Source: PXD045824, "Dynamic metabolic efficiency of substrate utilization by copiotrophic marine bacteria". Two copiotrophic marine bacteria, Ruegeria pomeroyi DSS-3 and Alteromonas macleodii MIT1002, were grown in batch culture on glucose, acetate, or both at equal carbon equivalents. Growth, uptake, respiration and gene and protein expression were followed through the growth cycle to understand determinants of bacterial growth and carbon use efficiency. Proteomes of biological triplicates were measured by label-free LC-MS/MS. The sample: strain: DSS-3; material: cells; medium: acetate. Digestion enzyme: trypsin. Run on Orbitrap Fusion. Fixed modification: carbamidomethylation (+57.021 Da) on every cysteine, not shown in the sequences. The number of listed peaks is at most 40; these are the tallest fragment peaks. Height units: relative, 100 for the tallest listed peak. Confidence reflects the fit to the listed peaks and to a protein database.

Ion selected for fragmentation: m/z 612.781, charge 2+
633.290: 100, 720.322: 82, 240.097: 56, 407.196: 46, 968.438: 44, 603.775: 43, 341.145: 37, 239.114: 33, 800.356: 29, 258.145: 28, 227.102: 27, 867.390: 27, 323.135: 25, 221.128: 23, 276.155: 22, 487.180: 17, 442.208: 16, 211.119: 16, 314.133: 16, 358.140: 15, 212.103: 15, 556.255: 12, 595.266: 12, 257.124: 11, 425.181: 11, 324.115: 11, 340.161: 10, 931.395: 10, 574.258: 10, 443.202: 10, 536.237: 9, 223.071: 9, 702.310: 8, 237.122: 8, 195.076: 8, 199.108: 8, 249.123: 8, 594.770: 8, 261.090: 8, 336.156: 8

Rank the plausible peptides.
QQTFSPEMEK
Assignment confidence: 99%

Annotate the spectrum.
ion	m/z
PE-28 internal	199.108
TF-28 internal	221.128
PE internal	227.102
b2-18	239.114
b2-17	240.097
TF internal	249.123
b2	257.124
y2-18	258.145
EM internal	261.090
y2	276.155
SPE internal	314.133
TFS internal	336.156
b3-18	340.161
b3-17	341.145
PEM internal	358.140
y3	407.196
y4	536.237
b5-18	574.258
parent-18(2+)	603.775
y5	633.290
y6-18	702.310
y6	720.322
b7-18	800.356
y7	867.390
b8-18	931.395
y8	968.438

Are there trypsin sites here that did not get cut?
No site was missed.

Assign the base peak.
The peak at m/z 633.290 comes from y5, that is, the last 5 residues (PEMEK), charge 1+.

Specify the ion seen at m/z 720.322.
That's y6 at m/z 720.322, in other words the last 6 residues (SPEMEK), charge 1+.

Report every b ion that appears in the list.
b2.